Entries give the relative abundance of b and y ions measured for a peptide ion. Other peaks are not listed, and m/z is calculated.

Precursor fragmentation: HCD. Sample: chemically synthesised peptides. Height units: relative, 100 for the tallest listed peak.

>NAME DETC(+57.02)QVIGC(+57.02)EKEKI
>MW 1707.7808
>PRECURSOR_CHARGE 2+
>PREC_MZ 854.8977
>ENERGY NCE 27
ProductMz	Relative intensity	label
245.077	23.0	b2
260.197	26.0	y2
346.124	17.0	b3
389.239	9.0	y3
506.155	7.0	b4
517.334	18.0	y4
634.214	31.0	b5
646.377	8.0	y5
682.339	26.0	y11 2+
732.863	51.0	y12 2+
789.350	17.0	b13 2+
797.384	21.0	y13 2+
806.408	11.0	y6
863.429	100.0	y7
903.388	5.0	b8
976.513	79.0	y8
1075.582	35.0	y9
1203.640	19.0	y10
1363.671	7.0	y11
1449.599	10.0	b12
//

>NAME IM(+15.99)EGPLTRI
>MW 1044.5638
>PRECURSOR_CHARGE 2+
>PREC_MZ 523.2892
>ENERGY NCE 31
ProductMz	Relative intensity	label
132.102	2.0	y1
261.127	24.0	b2
288.203	4.0	y2
300.197	2.0	y5 2+
389.251	7.0	y3
390.169	7.0	b3
447.191	3.0	b4
457.742	3.0	b8 2+
466.747	17.0	y8 2+
502.335	2.0	y4
599.388	30.0	y5
656.409	64.0	y6
785.452	100.0	y7
914.476	2.0	b8
932.487	17.0	y8
//

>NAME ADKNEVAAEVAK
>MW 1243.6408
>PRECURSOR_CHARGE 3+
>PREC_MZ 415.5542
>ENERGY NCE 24
ProductMz	Relative intensity	label
187.071	3.0	b2
218.150	9.0	y2
259.153	3.0	y5 2+
279.630	7.0	b5 2+
294.671	5.0	y6 2+
315.166	57.0	b3
317.218	10.0	y3
329.164	4.0	b6 2+
344.205	1.0	y7 2+
364.682	1.0	b7 2+
429.209	3.0	b4
446.261	15.0	y4
517.298	39.0	y5
529.796	5.0	y10 2+
558.252	56.0	b5
587.309	9.0	y11 2+
588.335	100.0	y6
657.320	11.0	b6
687.404	4.0	y7
728.357	3.0	b7
930.489	1.0	y9
//

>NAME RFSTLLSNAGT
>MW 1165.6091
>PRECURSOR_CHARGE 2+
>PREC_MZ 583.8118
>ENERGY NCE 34
ProductMz	Relative intensity	label
120.066	30.8	y1
177.087	22.0	y2
248.124	3.3	y3
303.174	3.3	b5 2+
304.177	3.3	b2
359.716	11.0	b6 2+
362.167	2.2	y4
391.209	4.4	b3
403.232	7.7	b7 2+
449.199	1.1	y5
460.253	3.3	b8 2+
492.257	19.8	b4
495.772	36.3	b9 2+
605.341	100.0	b5
718.425	76.9	b6
805.457	40.6	b7
919.500	64.8	b8
990.537	25.3	b9
1047.558	11.0	b10
//

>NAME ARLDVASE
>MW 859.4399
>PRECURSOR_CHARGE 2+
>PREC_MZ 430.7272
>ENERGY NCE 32
ProductMz	Relative intensity	label
148.060	65.0	y1
228.146	5.0	b2
235.092	56.0	y2
456.257	100.0	b4
555.325	77.0	b5
626.362	64.0	b6
713.394	15.0	b7
//

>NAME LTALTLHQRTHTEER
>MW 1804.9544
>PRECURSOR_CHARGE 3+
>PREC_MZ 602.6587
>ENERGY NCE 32
ProductMz	Relative intensity	label
175.119	12.0	y1
215.139	18.0	b2
286.176	6.0	b3
304.162	16.0	y2
464.733	4.0	y7 2+
528.763	10.0	y8 2+
534.252	4.0	y4
597.292	29.0	y9 2+
653.834	27.0	y10 2+
704.358	64.0	y11 2+
751.907	4.0	b13 2+
760.900	42.0	y12 2+
772.358	4.0	y6
796.419	100.0	y13 2+
816.429	2.0	b14 2+
846.942	48.0	y14 2+
//